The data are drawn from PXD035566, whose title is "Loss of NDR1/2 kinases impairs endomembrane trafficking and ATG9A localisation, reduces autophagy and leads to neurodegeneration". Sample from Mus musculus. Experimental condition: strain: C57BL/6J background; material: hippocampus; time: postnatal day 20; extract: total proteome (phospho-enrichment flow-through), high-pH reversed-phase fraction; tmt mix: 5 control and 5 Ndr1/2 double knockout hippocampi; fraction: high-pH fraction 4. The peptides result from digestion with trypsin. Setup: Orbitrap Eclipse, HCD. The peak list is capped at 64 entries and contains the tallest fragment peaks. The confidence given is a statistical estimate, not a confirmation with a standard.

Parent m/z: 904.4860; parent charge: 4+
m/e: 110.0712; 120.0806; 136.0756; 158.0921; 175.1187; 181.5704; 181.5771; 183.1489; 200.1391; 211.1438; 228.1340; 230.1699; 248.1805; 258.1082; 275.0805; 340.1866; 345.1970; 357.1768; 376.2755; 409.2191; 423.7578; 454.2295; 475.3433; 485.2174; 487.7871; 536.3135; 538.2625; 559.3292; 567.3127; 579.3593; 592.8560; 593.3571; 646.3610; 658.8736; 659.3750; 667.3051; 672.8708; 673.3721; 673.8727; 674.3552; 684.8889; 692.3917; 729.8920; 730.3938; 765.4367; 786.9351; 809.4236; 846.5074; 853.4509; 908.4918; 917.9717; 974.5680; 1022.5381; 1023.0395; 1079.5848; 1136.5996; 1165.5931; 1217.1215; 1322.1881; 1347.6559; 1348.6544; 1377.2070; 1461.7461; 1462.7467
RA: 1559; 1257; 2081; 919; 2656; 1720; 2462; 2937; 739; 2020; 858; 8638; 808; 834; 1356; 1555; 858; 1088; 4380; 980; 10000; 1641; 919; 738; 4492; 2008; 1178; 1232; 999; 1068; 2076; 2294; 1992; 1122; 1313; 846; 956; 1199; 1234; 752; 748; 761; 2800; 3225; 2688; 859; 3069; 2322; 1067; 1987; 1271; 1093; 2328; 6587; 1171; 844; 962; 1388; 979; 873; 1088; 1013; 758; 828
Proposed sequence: (+229.16)-SK(+229.16)GDQPLC(+57.02)NIPIENILAVERLEEESFR
Conf.: 90%
Matched intensity: 51%
Bond coverage: 11 of 26
Protein's organism: Mus musculus
Measured neutral mass: 3613.915 Da
Interpreted peaks:
b_4 2+: 423.7578
whole tag: 230.1699
b_5 2+: 487.7871
b_9 2+ 13C: 730.3938
b_9 2+: 729.8920
y_1: 175.1187
y_17 2+: 1022.5381
b_4: 846.5074
b_7 2+ 13C: 593.3571
b_7 2+: 592.8560
b_6 2+: 536.3135
internal-DQPL: 454.2295
internal-PIE: 340.1866
imm(F): 120.0806
b_8 2+ 13C2: 673.8727
b_8 2+ 13C: 673.3721
y_4: 538.2625
b_5: 974.5680
internal-IEN: 357.1768
y_11-NH3 13C: 1348.6544
internal-PIENI: 567.3127
y_3: 409.2191
b_8 2+: 672.8708
y_1-NH3: 158.0921
y_11-NH3: 1347.6559
y_5: 667.3051
internal-PLC(+57.02)N: 485.2174
Probable co-eluting peptide: (+229.16)-TVESYVQEVVGQDK(+229.16)PVFMEEVPLAHTAR (4+, m/z 904.98): b_3 559.3292, b_4 646.3610, y_7 765.4367, b_5 809.4236, b_6 908.4918, b_8 1165.5931